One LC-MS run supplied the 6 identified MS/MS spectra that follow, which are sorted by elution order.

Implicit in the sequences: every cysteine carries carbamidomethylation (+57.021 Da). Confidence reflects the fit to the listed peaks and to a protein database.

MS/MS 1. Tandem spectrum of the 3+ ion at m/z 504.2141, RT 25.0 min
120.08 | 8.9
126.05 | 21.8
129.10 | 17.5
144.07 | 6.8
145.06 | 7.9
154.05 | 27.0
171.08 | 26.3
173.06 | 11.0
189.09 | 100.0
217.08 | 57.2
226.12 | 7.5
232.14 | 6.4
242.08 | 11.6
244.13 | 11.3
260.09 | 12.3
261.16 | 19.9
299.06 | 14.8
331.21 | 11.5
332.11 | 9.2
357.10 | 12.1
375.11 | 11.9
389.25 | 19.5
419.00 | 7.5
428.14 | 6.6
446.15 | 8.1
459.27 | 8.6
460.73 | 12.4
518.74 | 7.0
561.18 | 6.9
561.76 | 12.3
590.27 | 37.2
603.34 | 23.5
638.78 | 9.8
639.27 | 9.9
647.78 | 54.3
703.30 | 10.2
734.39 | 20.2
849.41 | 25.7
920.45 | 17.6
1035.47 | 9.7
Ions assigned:
129.10: y(1)-H2O
145.06: internal GS
173.06: internal N(deam)G
189.09: a(2)
217.08: b(2)
242.08: internal N(deam)GS-H2O
244.13: y(2)-NH3
260.09: internal N(deam)GS
261.16: y(2)
332.11: b(3)
375.11: internal N(deam)GSD
389.25: y(3)
460.73: y(8)^2
561.76: y(10)^2
590.27: y(11)^2
603.34: y(5)
638.78: y(12)-H2O^2
639.27: y(12)-NH3^2
647.78: y(12)^2
703.30: y(13)-H2O^2
734.39: y(6)
849.41: y(7)
920.45: y(8)
1035.47: y(9)
Proposed sequence: SEN(deam)GSDADMVDKNK
Conf.: confident
Formula: C58H95N17O28S
Theoretical neutral mass: 1509.6253 Da
Error: -3.2 ppm
Order not fixed by the main ion series: S1-E2, V10-D11, N13-K14

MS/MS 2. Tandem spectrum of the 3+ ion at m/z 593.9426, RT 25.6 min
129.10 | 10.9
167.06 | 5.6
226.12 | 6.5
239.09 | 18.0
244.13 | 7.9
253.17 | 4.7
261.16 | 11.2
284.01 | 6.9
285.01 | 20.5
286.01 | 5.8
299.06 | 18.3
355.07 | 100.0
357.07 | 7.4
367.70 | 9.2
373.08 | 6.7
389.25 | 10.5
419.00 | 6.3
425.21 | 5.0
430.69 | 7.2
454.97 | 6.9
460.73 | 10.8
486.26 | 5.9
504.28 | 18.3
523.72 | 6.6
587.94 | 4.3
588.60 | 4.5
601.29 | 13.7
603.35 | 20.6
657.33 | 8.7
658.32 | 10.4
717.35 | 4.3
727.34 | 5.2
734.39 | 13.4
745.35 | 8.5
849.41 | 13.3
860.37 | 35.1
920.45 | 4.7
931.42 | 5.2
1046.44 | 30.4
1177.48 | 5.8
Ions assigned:
129.10: y(1)-H2O
244.13: y(2)-NH3
253.17: b(2)-NH3
261.16: y(2)
367.70: y(6)^2
389.25: y(3)
425.21: y(7)^2
430.69: b(8)^2
460.73: y(8)^2
486.26: b(4)
504.28: y(4)
523.72: b(10)^2
587.94: precursor-H2O^3
601.29: b(5)
603.35: y(5)
658.32: b(6)
717.35: y(6)-NH3
727.34: b(7)-H2O
734.39: y(6)
745.35: b(7)
849.41: y(7)
860.37: b(8)
920.45: y(8)
931.42: b(9)
1046.44: b(10)
1177.48: b(11)
Proposed sequence: LRSEN(deam)GSDADMVDKNK
Conf.: confident
Formula: C70H118N22O30S
Theoretical neutral mass: 1778.8105 Da
Error: -2.5 ppm
Order not fixed by the main ion series: L1-E4, N15-K16

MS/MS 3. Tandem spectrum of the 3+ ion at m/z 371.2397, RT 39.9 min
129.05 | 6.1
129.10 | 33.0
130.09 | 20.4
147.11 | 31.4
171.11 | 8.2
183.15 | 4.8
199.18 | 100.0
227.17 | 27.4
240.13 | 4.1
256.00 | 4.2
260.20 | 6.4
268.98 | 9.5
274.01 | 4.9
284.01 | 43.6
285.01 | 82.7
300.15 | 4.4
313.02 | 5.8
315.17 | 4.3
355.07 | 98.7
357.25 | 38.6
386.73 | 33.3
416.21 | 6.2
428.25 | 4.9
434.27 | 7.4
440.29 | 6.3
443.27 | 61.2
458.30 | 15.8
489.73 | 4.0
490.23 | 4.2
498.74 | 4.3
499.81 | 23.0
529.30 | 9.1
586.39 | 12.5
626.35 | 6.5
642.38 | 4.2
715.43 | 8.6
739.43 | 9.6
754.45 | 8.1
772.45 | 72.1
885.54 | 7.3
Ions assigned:
129.10: y(1)-H2O
130.09: y(1)-NH3
147.11: y(1)
171.11: internal LG
199.18: a(2)
227.17: b(2)
260.20: y(2)
300.15: internal LGE
315.17: internal GEK
357.25: y(3)
386.73: y(7)^2
416.21: internal GEKT
428.25: internal LGEK
434.27: y(8)-H2O^2
440.29: y(4)-H2O
443.27: y(8)^2
458.30: y(4)
499.81: y(9)^2
586.39: y(5)
715.43: y(6)
754.45: y(7)-H2O
772.45: y(7)
885.54: y(8)
Proposed sequence: LLLGEKTPLK
Conf.: confident
Formula: C52H94N12O14
Theoretical neutral mass: 1110.7012 Da
Error: -3.6 ppm
Order not fixed by the main ion series: none

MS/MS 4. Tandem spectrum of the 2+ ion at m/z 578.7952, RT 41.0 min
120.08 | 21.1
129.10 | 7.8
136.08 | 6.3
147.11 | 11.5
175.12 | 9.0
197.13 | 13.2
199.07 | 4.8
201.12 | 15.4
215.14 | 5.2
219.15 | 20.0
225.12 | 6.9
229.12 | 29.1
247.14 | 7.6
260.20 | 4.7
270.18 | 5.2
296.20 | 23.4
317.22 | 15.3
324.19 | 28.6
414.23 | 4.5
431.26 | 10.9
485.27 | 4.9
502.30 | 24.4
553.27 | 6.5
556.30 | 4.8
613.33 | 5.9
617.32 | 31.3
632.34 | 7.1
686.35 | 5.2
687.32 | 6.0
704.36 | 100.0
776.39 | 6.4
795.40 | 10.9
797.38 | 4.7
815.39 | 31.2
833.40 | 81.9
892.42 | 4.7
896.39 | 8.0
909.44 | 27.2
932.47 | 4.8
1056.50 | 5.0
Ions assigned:
129.10: y(1)-H2O
147.11: y(1)
197.13: a(2)
201.12: internal VE-CO
225.12: b(2)
229.12: internal VE
260.20: y(2)
296.20: a(3)
317.22: y(3)
324.19: b(3)
414.23: y(4)-NH3
431.26: y(4)
485.27: y(5)-NH3
502.30: y(5)
617.32: y(6)
686.35: y(7)-H2O
687.32: y(7)-NH3
704.36: y(7)
815.39: y(8)-H2O
833.40: y(8)
932.47: y(9)
Proposed sequence: (pyro)-QLVESDANGLK
Conf.: confident
Formula: C49H81N13O19
Theoretical neutral mass: 1155.5772 Da
Error: -1.1 ppm
Order not fixed by the main ion series: Q1-L2

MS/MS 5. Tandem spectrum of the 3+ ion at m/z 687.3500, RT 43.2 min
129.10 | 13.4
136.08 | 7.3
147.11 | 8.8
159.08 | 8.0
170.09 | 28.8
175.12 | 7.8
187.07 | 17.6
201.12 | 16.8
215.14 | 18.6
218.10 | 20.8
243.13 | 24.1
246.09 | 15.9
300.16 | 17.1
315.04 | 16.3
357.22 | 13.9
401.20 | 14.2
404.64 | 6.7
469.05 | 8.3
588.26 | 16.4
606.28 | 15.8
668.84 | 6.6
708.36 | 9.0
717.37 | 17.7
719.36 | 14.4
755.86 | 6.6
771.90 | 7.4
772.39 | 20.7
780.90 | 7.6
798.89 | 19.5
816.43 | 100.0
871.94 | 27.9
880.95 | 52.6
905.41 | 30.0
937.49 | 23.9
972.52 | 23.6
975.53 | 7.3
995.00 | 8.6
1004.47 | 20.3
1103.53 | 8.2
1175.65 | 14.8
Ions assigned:
129.10: y(1)-H2O
147.11: y(1)
159.08: a(2)
187.07: b(2)
201.12: internal SL
215.14: internal LE-CO
243.13: internal LE
300.16: b(3)
708.36: y(12)-NH3^2
771.90: y(13)-H2O^2
772.39: y(13)-NH3^2
780.90: y(13)^2
816.43: y(14)^2
871.94: y(15)-H2O^2
880.95: y(15)^2
937.49: y(16)^2
975.53: y(8)
995.00: y(17)^2
1175.65: y(10)
Proposed sequence: ADLEAQQESLKEEQ(deam)LSLK
Conf.: probable
Formula: C87H146N22O35
Theoretical neutral mass: 2059.0321 Da
Error: -1.9 ppm
Order not fixed by the main ion series: Q6-E8, S9-L10, K11-L17

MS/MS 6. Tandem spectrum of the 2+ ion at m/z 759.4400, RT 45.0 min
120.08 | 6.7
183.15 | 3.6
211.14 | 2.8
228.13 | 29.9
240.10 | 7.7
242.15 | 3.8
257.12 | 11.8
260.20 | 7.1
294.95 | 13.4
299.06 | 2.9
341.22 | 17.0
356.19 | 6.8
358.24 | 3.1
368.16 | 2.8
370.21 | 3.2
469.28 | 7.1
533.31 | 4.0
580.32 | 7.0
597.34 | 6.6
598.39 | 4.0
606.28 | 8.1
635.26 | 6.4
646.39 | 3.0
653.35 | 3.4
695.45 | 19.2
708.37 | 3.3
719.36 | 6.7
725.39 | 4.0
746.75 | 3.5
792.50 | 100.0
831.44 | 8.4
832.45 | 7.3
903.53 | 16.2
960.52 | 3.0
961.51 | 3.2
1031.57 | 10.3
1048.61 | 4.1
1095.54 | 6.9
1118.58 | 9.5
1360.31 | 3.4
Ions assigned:
183.15: internal PL-CO
211.14: internal PL
228.13: b(2)
242.15: internal LQ
257.12: internal QQ
260.20: y(2)
341.22: b(3)
356.19: internal NLQ
370.21: internal LQQ
469.28: b(4)
533.31: internal PPPLQ
597.34: b(5)
598.39: y(5)
646.39: internal PPPLQI
695.45: y(6)
725.39: b(6)
792.50: y(7)
903.53: y(8)-NH3
1048.61: y(9)
Proposed sequence: INLQQQPPPLQIK via the M+1 peak
Conf.: probable
Formula: C69H117N19O19
Theoretical neutral mass: 1515.8773 Da
Order not fixed by the main ion series: I1-N2, P9-Q11, I12-K13

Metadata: The analysed material came from Homo sapiens. Peptides were generated by digestion with trypsin. The fragmentation method was HCD.